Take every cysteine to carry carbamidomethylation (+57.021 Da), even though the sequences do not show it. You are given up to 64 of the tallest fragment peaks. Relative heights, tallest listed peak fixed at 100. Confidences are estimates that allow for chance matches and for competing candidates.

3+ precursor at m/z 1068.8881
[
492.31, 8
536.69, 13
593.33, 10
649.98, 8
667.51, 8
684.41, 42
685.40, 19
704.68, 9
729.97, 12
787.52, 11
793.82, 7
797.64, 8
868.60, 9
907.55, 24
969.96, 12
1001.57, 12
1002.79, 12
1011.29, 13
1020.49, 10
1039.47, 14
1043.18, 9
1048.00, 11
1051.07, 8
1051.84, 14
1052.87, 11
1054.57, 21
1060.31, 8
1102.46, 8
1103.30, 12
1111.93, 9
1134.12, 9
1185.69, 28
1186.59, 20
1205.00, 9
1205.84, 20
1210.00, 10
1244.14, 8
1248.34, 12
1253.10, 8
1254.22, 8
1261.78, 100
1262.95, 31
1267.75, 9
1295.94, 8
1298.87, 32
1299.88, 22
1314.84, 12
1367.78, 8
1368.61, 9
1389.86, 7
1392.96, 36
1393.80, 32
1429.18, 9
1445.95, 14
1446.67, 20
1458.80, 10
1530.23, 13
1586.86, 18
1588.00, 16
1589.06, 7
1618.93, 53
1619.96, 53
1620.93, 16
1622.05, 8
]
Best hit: YQSHRDTIALLCKPEPELNAAIPSANPAK
Assignment confidence: high
Theoretical neutral mass: 3203.6397 Da; Error: +0.9 ppm; Intensity explained: 53%; Species: Mus musculus; Measured neutral mass: 3203.642 Da; Order taken from the database: Y1-D6, T7-I8, A9-L10, P14-E15, E17-A20, P23-N26, P27-A28
Peak annotations:
1618.93 → y16
1619.96 → y16 M+1
684.41 → y7
1392.96 → y14
1393.80 → y14 M+1
1298.87 → b11
1185.69 → b10
1299.88 → b11 M+1
1054.57 → b9-H2O
1186.59 → b10 M+1
685.40 → y7 M+1
1586.86 → b13
1588.00 → b13 M+1
1445.95 → b26^2+
1530.23 → b28^2+
1001.57 → b8
729.97 → b12^2+
787.52 → b6
1458.80 → b12
1210.00 → y23^2+
593.33 → b10^2+
1020.49 → b28^3+ or b17^2+
868.60 → y9
1205.00 → b21^2+
649.98 → b11^2+
1295.94 → y13
797.64 → y8
492.31 → b8-H2O^2+
793.82 → b13^2+

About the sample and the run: The sample was prepared from Mus musculus. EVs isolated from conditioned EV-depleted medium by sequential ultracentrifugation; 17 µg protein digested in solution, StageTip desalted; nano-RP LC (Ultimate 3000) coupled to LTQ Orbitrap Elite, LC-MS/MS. Conditions of this sample: strain: 4T1; material: extracellular vesicles; treatment: vehicle (cremophor); time: 72 h; medium: EV-depleted medium with 5% FBS. Instrument = LTQ Orbitrap Elite. Expect fragment mass errors of up to 0.5 m/z.